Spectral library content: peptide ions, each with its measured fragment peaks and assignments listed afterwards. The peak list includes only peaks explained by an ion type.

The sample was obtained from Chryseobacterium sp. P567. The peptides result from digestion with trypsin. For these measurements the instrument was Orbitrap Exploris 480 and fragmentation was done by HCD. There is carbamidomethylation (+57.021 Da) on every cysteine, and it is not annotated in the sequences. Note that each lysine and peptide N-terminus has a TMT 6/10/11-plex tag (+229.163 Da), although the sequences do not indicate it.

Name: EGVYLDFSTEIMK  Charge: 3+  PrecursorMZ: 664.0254
906.475:100 "b6"
120.081:97 "immonium F"
507.316:90 "y2"
678.365:61 "b4"
376.276:57 "y1"
620.400:46 "y3"
515.302:39 "b3"
791.448:22 "b5"
136.076:21 "immonium Y"
230.170:18 "cleaved tag"
749.441:16 "y4"
1053.544:13 "b7"
229.118:11 "internal-LD"
235.107:10 "internal-FS"
850.488:9 "y5"
392.181:9 "internal-YLD"
171.076:8 "internal-ST-H2O"
487.307:7 "a3"
231.097:7 "internal-TE"
937.521:6 "y6"
1122.566:6 "b8-H2O"
650.371:5 "a4"
416.234:5 "b2"
203.102:5 "internal-TE-CO"
1140.575:5 "b8"
359.213:4 "b1"
217.097:4 "internal-FS-H2O"
731.432:4 "y4-H2O"
1223.605:3 "b9-H2O"
1370.662:3 "b10"
263.102:3 "internal-DF"
763.458:3 "a5"
189.087:2 "internal-ST"
213.087:2 "internal-TE-H2O"
277.154:2 "internal-YL"
1025.552:2 "a7"
249.159:2 "internal-YL-CO"
201.123:2 "internal-LD-CO"
254.162:2 "y2 2+"
ID confidence: 99%

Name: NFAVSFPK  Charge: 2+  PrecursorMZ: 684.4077
473.328:100 "y2"
562.318:54 "b3"
230.170:53 "cleaved tag"
707.428:42 "y4"
661.387:39 "b4"
748.418:39 "b5"
344.213:35 "b1"
491.281:29 "b2"
895.485:23 "b6"
806.496:21 "y5"
463.287:18 "a2"
620.396:18 "y3"
675.895:17 "precursor-NH3 2+"
376.276:12 "y1"
867.490:12 "a6"
1024.601:12 "y7"
730.408:11 "b5-H2O"
877.538:11 "y6"
877.469:10 "b6-H2O"
534.323:7 "a3"
633.392:7 "a4"
675.401:6 "precursor-H2O 2+"
316.218:5 "a1"
120.081:5 "immonium F"
720.421:3 "a5"
644.360:2 "b4-NH3"
545.291:2 "b3-NH3"
689.418:2 "y4-H2O"
992.537:1 "b7"
219.112:1 "internal-FA"
ID confidence: 99%

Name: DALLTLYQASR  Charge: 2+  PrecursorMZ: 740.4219
230.170:100 "cleaved tag"
1135.644:91 "y10"
529.317:80 "b3"
345.197:78 "b1"
743.454:70 "b5"
856.531:67 "b6"
416.233:65 "b2"
175.119:61 "y1"
951.523:57 "y8"
642.401:57 "b4"
136.075:53 "immonium Y"
731.415:48 "precursor-H2O 2+"
1064.607:38 "y9"
838.437:37 "y7"
1019.595:33 "b7"
725.439:31 "b5-H2O"
838.523:28 "b6-H2O"
388.239:23 "a2"
158.092:20 "y1-NH3"
1147.653:20 "b8"
245.124:19 "y2-NH3"
737.392:18 "y6"
624.309:17 "y5"
292.129:16 "internal-YQ"
501.321:16 "a3"
316.163:12 "y3-NH3"
333.188:11 "y3"
ID confidence: 99%

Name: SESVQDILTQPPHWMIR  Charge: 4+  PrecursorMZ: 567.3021
936.486:100 "y7"
533.276:97 "b3"
468.747:60 "y7 2+"
632.345:57 "b4"
875.429:48 "b6"
839.433:35 "y6"
515.266:32 "b3-H2O"
446.245:27 "b2"
201.123:26 "internal-DI-CO"
110.071:23 "immonium H"
230.170:21 "cleaved tag"
371.694:20 "y5 2+"
604.349:19 "a4"
229.118:19 "internal-DI"
244.093:18 "internal-QD"
524.266:18 "y8-NH3 2+"
230.113:17 "internal-TQ"
505.280:15 "a3"
605.317:15 "y4"
742.381:15 "y5"
420.219:14 "y6 2+"
197.128:13 "internal-LT-H2O"
175.119:11 "y1"
1165.586:8 "y9"
1064.550:8 "y8"
614.331:7 "b4-H2O"
199.180:7 "internal-IL-CO"
235.120:7 "internal-PH"
419.242:7 "y3"
760.405:7 "b5"
317.202:6 "b1"
227.176:6 "internal-IL"
215.139:6 "internal-LT"
212.103:6 "internal-TQ-H2O"
342.202:6 "internal-DIL"
919.460:5 "y7-NH3"
288.203:5 "y2"
858.409:5 "b6-NH3"
418.250:4 "a2"
357.178:4 "internal-QDI"
ID confidence: 99%

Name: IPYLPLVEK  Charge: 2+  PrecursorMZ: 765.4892
230.170:100 "cleaved tag"
343.254:75 "b1"
814.522:74 "y5"
1187.722:69 "y8"
315.259:57 "a1"
376.275:24 "y1"
505.318:18 "y2"
261.123:17 "internal-PY"
716.454:16 "b4"
604.386:15 "y3"
603.369:12 "b3"
927.606:11 "y6"
233.128:9 "internal-PY-CO"
211.144:8 "internal-LP"
374.207:7 "internal-PYL"
688.458:7 "a4"
136.076:6 "immonium Y"
717.468:5 "y4"
585.355:5 "b3-H2O"
183.149:5 "internal-LP-CO"
407.765:5 "y5 2+"
1090.669:4 "y7"
487.309:4 "y2-H2O"
310.213:3 "internal-PLV"
584.343:3 "internal-PYLPL"
683.411:3 "internal-PYLPLV"
440.307:3 "b2"
575.378:3 "a3"
471.259:2 "internal-PYLP"
926.587:2 "b6"
1025.658:2 "b7"
439.255:2 "internal-PLVE"
ID confidence: 99%

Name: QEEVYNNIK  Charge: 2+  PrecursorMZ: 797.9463
230.170:100 "cleaved tag"
616.314:72 "b3"
376.276:70 "y1"
789.432:59 "precursor-NH3 2+"
715.382:55 "b4"
880.508:48 "y5"
1106.531:47 "b7"
136.076:41 "immonium Y"
358.229:39 "b1"
487.271:38 "b2"
1237.659:35 "y8"
878.445:35 "b5"
717.445:32 "y4"
1219.619:27 "b8"
992.488:27 "b6"
489.360:25 "y2"
1108.618:24 "y7"
979.576:24 "y6"
603.403:24 "y3"
330.234:21 "a1"
588.319:17 "a3"
788.940:17 "precursor-H2O 2+"
687.387:13 "a4"
459.277:10 "a2"
1078.540:7 "a7"
850.451:6 "a5"
700.420:6 "y4-NH3"
1191.622:5 "a8"
ID confidence: 99%